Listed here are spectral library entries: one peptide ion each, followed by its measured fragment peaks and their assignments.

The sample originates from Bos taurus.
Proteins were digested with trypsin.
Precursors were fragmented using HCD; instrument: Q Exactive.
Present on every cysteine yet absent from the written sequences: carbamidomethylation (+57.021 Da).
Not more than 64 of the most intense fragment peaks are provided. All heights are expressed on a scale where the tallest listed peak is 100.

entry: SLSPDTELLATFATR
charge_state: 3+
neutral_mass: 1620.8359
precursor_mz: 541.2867
mz: [143.013,147.113,173.128,175.120,191.117,199.179,201.123,215.139,215.672,215.699,303.984,316.152,347.206,390.237,443.176,494.270,512.198,573.804,588.311,595.325,623.352,648.344,666.358,730.325,779.445,825.394,863.456,892.520,1286.468]
I: [11,24,100,14,12,34,45,12,77,99,50,14,17,15,24,36,17,14,21,64,15,18,81,13,34,16,18,15,15]
label: [null,null,"a2","y1",null,null,"b2",null,null,null,null,null,"y3",null,"PDTE internal","y4",null,null,null,"y5",null,"y6-H2O","y6","b7","y7","b8-H2O",null,"y8",null]
Probability correct: 0.99

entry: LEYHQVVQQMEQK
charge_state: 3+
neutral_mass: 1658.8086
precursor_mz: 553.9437
mz: [147.113,148.060,157.133,173.128,183.113,185.128,201.123,215.139,215.842,228.135,240.098,243.134,256.165,257.162,258.144,275.171,282.179,288.203,301.128,336.161,363.184,371.698,386.204,404.212,421.233,429.188,528.259,535.255,543.259,560.277,627.811,637.308,644.816,645.311,646.286,657.299,663.313,671.313,680.338,680.842,709.350,710.341,729.873,737.354,738.352,739.339,747.343,756.352,765.362,770.383,773.362,774.348,781.376,791.371,846.384,851.435,852.425,862.369,869.455,890.435,923.450,989.511,1007.528,1118.554]
I: [24,14,16,15,16,15,15,56,26,14,15,33,33,25,31,29,14,15,39,18,16,93,30,15,17,27,18,53,19,16,15,15,22,33,43,18,43,52,22,22,15,16,14,24,45,22,31,27,14,100,24,70,18,53,40,41,30,14,35,32,22,15,18,15]
label: ["y1",null,null,null,null,null,null,"a2",null,"QV internal",null,"b2",null,"y2-H2O","y2-NH3","y2",null,null,"YH internal","b5(2+)",null,null,"y3-H2O","y3",null,"YHQ internal","YHQV internal","y4","b4",null,"y10(2+)",null,null,null,"y5-NH3",null,"y5","b5",null,null,"y11(2+)",null,null,null,null,null,null,null,"y12-NH3(2+)","b6","y6-H2O","y6-NH3",null,"y6",null,"b7-H2O","b7-NH3",null,"b7","y7",null,"y8",null,null]
Probability correct: 0.99

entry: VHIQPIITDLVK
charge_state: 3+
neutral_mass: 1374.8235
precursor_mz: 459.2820
mz: [142.185,147.113,149.046,166.061,183.149,201.123,203.276,220.108,225.646,226.146,233.164,237.135,246.182,265.658,288.170,303.964,304.007,305.111,330.164,330.714,344.717,350.219,357.700,359.263,379.159,379.212,401.240,403.218,403.715,407.205,415.256,429.234,442.559,443.249,450.288,474.293,474.910,478.277,504.259,507.249,575.334,663.340,673.428,688.423,688.975,691.779,801.495,1231.796]
I: [6,18,8,7,43,11,5,6,6,6,9,29,16,12,16,14,26,6,39,38,6,32,8,12,6,10,7,8,7,13,12,14,8,17,6,12,13,96,14,6,51,9,6,100,13,7,7,7]
label: [null,"y1",null,null,null,null,null,null,null,null,null,"b2","y2",null,"b5(2+)",null,null,null,"ITD internal",null,"b6(2+)","b3",null,"y3",null,"HIQ internal",null,null,null,null,null,"TDLV internal",null,"IITD internal",null,"y4",null,"b4",null,null,"b5",null,null,"b6",null,null,"b7",null]
Probability correct: 0.99